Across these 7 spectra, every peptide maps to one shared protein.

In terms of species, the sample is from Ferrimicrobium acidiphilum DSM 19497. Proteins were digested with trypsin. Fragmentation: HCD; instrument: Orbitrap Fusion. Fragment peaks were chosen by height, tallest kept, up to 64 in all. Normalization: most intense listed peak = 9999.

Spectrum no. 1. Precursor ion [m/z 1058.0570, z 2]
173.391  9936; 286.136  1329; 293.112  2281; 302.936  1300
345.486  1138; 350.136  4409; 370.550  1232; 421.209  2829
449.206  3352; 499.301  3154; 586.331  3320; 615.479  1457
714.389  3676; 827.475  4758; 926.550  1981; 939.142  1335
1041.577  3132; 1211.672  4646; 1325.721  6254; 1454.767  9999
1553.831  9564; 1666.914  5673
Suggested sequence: YEGVIVENGLDVIQSPNLR (near certain)
Peak annotations:
b(2): 293.112
b(3): 350.136
a(4): 421.209
b(4): 449.206
y(4): 499.301
y(5): 586.331
y(6): 714.389
y(7): 827.475
y(8): 926.550
y(9): 1041.577
y(11): 1211.672
y(12): 1325.721
y(13): 1454.767
y(14): 1553.831
y(15): 1666.914

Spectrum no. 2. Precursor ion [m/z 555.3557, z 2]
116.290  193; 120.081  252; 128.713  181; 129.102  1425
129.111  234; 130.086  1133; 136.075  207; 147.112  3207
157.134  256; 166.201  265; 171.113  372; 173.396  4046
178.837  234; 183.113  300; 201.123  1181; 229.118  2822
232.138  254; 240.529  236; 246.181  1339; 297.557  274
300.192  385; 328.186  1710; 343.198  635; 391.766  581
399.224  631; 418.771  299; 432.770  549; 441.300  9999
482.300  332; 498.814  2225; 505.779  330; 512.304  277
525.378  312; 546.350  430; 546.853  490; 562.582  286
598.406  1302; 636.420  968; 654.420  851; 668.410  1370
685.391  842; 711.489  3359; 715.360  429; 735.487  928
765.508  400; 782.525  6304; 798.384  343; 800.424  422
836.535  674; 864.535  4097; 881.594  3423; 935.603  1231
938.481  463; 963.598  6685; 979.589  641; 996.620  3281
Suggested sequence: LDVALRPVVK (near certain)
Peak annotations:
y(1)-H2O: 129.102
y(1)-NH3: 130.086
y(1): 147.112
int. VA: 171.113
a(2): 201.123
b(2): 229.118
y(2): 246.181
a(3): 300.192
b(3): 328.186
y(7)²⁺: 391.766
b(4): 399.224
b(8)²⁺: 432.770
y(8)²⁺: 441.300
b(9)²⁺: 482.300
y(9)²⁺: 498.814
b(5): 512.304
p-H2O²⁺: 546.350
p-H2O²⁺ 13C: 546.853
y(5): 598.406
b(6): 668.410
y(6): 711.489
y(7): 782.525
a(8): 836.535
b(8): 864.535
y(8): 881.594
a(9): 935.603
b(9): 963.598
y(9)-NH3: 979.589
y(9): 996.620

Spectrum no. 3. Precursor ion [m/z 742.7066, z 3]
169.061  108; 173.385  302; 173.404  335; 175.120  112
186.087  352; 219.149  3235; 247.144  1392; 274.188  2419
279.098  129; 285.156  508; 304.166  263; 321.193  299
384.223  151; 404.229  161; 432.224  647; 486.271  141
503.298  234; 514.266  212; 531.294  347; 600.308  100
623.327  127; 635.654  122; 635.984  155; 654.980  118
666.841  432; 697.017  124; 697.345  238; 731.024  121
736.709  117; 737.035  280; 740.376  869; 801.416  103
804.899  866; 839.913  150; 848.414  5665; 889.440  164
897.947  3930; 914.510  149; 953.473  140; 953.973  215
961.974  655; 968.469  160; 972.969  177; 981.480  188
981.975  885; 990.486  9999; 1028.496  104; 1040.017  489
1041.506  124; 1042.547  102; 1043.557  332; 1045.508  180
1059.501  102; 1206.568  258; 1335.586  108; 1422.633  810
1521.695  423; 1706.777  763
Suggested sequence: FVGQVSEFSTVEELREDVR (near certain)
Peak annotations:
y(1): 175.120
int. GQ: 186.087
a(2): 219.149
b(2): 247.144
y(2): 274.188
int. VGQ: 285.156
b(3): 304.166
int. VGQV: 384.223
a(4): 404.229
b(4): 432.224
a(5): 503.298
b(5)-NH3: 514.266
b(5): 531.294
b(6)-H2O: 600.308
y(10)²⁺: 623.327
y(11)²⁺: 666.841
p-H2O³⁺: 736.709
p-NH3³⁺: 737.035
y(12)²⁺: 740.376
y(13)²⁺: 804.899
y(14)²⁺: 848.414
y(15)-NH3²⁺: 889.440
y(15)²⁺: 897.947
y(16)-NH3²⁺: 953.473
y(16)-NH3²⁺ 13C: 953.973
y(16)²⁺: 961.974
y(17)-NH3²⁺: 981.975
y(17)²⁺: 990.486
y(8)-NH3: 1028.496
y(18)²⁺: 1040.017
b(13)-NH3: 1422.633

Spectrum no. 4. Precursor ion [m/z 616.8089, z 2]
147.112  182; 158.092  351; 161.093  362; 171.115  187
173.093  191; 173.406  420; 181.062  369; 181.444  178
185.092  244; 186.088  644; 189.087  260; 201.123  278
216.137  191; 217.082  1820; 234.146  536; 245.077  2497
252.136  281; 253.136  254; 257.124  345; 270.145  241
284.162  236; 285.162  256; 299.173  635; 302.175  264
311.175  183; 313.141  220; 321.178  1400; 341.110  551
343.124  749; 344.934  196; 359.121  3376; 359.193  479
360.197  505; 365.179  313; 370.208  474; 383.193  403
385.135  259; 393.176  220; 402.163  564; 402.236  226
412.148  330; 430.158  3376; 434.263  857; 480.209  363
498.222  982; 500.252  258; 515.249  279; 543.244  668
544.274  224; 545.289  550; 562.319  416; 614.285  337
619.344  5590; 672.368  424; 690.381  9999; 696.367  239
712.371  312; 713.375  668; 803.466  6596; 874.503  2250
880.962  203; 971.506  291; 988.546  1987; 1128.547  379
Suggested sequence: DENALAGQLSSK (near certain)
Peak annotations:
y(1): 147.112
int. NA-CO: 158.092
int. NA: 186.088
int. LS: 201.123
y(2)-H2O: 216.137
a(2): 217.082
y(2): 234.146
b(2): 245.077
int. AGQ: 257.124
int. NAL: 299.173
y(3): 321.178
b(3)-H2O: 341.110
b(3): 359.121
int. NALA: 370.208
a(4): 402.163
y(8)²⁺: 402.236
b(4)-H2O: 412.148
b(4): 430.158
y(4): 434.263
a(5): 515.249
b(5): 543.244
y(5): 562.319
b(6): 614.285
y(6): 619.344
y(7)-H2O: 672.368
y(7): 690.381
y(8): 803.466
y(9): 874.503
y(10): 988.546

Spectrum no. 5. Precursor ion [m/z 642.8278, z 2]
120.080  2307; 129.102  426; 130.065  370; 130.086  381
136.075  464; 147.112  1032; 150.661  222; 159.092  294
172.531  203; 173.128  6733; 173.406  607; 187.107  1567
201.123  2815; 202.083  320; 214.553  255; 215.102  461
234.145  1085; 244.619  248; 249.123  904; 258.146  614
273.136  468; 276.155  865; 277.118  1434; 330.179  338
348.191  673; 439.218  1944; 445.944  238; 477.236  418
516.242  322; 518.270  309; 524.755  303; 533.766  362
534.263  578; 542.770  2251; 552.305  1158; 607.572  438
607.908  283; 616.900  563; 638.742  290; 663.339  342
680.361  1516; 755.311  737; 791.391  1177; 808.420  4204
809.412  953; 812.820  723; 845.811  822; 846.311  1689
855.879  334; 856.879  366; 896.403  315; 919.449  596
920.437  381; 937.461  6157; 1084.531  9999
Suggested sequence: SLFEQQLYQ[Deamidated]K (near certain)
Peak annotations:
imm(F): 120.080
y(1)-H2O: 129.102
y(1)-NH3: 130.086
imm(Y): 136.075
y(1): 147.112
a(2): 173.128
b(2): 201.123
int. FE-CO: 249.123
y(2)-H2O: 258.146
y(2): 276.155
int. FE: 277.118
b(3)-H2O: 330.179
b(3): 348.191
y(3): 439.218
b(4): 477.236
y(8)-H2O²⁺: 533.766
y(8)²⁺: 542.770
y(4): 552.305
y(5)-NH3: 663.339
y(5): 680.361
y(6)-NH3: 791.391
y(6): 808.420
y(7)-H2O: 919.449
y(7)-NH3: 920.437
y(7): 937.461
y(8): 1084.531

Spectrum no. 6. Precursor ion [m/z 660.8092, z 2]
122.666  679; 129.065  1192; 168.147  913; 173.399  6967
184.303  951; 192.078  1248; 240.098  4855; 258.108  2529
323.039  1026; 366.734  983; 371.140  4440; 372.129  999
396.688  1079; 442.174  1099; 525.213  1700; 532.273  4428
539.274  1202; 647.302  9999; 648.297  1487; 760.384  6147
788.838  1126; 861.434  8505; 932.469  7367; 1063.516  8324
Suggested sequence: EQMATLN[Deamidated]EVER (near certain)
Peak annotations:
b(2)-H2O: 240.098
b(2): 258.108
b(3)-H2O: 371.140
b(4)-H2O: 442.174
y(4): 532.273
y(5): 647.302
y(6): 760.384
y(7): 861.434
y(8): 932.469
y(9): 1063.516

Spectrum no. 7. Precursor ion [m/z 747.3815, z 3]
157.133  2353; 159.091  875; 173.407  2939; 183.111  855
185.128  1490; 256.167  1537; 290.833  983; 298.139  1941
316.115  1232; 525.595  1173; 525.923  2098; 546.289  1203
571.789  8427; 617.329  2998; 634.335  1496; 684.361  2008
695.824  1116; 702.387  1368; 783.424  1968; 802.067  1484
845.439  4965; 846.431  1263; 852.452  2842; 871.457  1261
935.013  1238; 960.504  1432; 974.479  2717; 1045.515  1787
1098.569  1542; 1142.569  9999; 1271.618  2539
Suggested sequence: AIAIDEAVSVEPAEVQ[Deamidated]AEIER (very likely)
Peak annotations:
a(2): 157.133
b(2): 185.128
b(3): 256.167
int. EPA: 298.139
int. DEA: 316.115
y(4): 546.289
y(10)²⁺: 571.789
y(5): 617.329
b(7): 684.361
b(8): 783.424
y(7): 845.439
b(9)-H2O: 852.452
y(8): 974.479
y(9): 1045.515
b(11): 1098.569
y(10): 1142.569
y(11): 1271.618

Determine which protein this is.
Trigger factor (tig, A0A0D8FY46).

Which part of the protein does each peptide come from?
YEGVIVENGLDVIQSPNLR (77-95), LDVALRPVVK (109-118), EQMATLNEVER (148-158), FVGQVSEFSTVEELREDVR (253-271), SLFEQQLYQK (284-293), DENALAGQLSSK (340-351), AIAIDEAVSVEPAEVQAEIER (364-384).

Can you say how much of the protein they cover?
Coverage 22% (102/460 residues).